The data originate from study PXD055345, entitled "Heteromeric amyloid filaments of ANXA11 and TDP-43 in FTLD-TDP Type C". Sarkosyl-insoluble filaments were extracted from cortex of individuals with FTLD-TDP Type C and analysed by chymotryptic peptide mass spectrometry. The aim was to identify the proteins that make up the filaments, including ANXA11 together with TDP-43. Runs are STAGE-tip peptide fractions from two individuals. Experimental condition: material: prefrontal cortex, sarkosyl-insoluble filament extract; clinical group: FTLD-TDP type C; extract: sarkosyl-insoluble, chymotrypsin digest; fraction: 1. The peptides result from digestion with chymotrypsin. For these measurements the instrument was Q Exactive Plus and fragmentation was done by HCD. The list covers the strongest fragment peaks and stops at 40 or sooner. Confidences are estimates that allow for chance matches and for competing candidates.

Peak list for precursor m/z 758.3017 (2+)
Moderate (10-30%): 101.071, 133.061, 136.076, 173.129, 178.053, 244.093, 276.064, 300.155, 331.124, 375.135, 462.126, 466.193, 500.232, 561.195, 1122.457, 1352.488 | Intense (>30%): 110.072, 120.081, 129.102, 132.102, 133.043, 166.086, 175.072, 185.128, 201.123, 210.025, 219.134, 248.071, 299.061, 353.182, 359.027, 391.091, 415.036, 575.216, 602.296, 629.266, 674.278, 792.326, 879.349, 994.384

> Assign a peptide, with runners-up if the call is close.
LADC(cam)DVSDSSC(cam)SSL (confidence 0.99)

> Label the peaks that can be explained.
y1 at 132.102, immonium C(cam) at 133.043, b2 at 185.128, y2-H2O at 201.123, y2 at 219.134, b3 at 300.155, internal C(cam)DV at 375.135, internal DC(cam)D at 391.091, internal ADC(cam)D at 462.126, y4 at 466.193, b5 at 575.216, b6 at 674.278

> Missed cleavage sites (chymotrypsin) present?
Missed after L1; count 1.

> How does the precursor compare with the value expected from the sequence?
The m/z calculates to 758.3005, so the error is +1.6 ppm.